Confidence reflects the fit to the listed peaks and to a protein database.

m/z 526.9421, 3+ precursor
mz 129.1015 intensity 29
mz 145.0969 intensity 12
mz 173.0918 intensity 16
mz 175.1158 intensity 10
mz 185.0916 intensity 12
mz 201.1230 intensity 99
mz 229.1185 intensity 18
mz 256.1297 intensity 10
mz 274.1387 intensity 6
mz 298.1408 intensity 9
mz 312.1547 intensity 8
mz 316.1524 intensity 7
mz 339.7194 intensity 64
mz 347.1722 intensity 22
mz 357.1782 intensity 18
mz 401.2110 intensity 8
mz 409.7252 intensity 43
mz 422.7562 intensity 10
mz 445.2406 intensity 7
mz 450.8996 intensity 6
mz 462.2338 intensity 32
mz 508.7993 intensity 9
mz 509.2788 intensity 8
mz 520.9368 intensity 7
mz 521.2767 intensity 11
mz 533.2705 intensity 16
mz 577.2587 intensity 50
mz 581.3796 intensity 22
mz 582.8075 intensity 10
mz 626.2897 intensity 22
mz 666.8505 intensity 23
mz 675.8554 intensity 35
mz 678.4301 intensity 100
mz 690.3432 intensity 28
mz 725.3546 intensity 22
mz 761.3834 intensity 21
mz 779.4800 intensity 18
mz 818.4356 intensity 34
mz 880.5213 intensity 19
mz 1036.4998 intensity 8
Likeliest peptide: DISVKW(+31.99)KIDGTER (high)
Chemical formula: C68H111N19O24
Cleavages seen: 9 of 12
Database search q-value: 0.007
Observed mass: 1577.804 Da
Order taken from the database: D1-I2, G10-E12
Fragment ions:
mz 129.1015 intensity 29 <n/a>
mz 145.0969 intensity 12 <n/a>
mz 173.0918 intensity 16 <n/a>
mz 175.1158 intensity 10 <y1>
mz 185.0916 intensity 12 <n/a>
mz 201.1230 intensity 99 <a2>
mz 229.1185 intensity 18 <b2>
mz 256.1297 intensity 10 <n/a>
mz 274.1387 intensity 6 <n/a>
mz 298.1408 intensity 9 <b3-H2O>
mz 312.1547 intensity 8 <n/a>
mz 316.1524 intensity 7 <b3>
mz 339.7194 intensity 64 <n/a>
mz 347.1722 intensity 22 <int. KW(+31.99)>
mz 357.1782 intensity 18 <n/a>
mz 401.2110 intensity 8 <y7-NH3(2+)>
mz 409.7252 intensity 43 <y7(2+)>
mz 422.7562 intensity 10 <n/a>
mz 445.2406 intensity 7 <b7(2+)>
mz 450.8996 intensity 6 <n/a>
mz 462.2338 intensity 32 <y4>
mz 508.7993 intensity 9 <n/a>
mz 509.2788 intensity 8 <n/a>
mz 520.9368 intensity 7 <parent-H2O(3+)>
mz 521.2767 intensity 11 <parent-NH3(3+)>
mz 533.2705 intensity 16 <int. SVKW(+31.99)>
mz 577.2587 intensity 50 <y5>
mz 581.3796 intensity 22 <n/a>
mz 582.8075 intensity 10 <y9(2+)>
mz 626.2897 intensity 22 <n/a>
mz 666.8505 intensity 23 <y11-H2O(2+)>
mz 675.8554 intensity 35 <y11(2+)>
mz 678.4301 intensity 100 <n/a>
mz 690.3432 intensity 28 <y6>
mz 725.3546 intensity 22 <n/a>
mz 761.3834 intensity 21 <b6>
mz 779.4800 intensity 18 <n/a>
mz 818.4356 intensity 34 <y7>
mz 880.5213 intensity 19 <n/a>
mz 1036.4998 intensity 8 <y8>

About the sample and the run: Sample details: organism: Saccharomyces cerevisiae. The peptides come from proteins digested with trypsin. MS/MS fragmentation: HCD.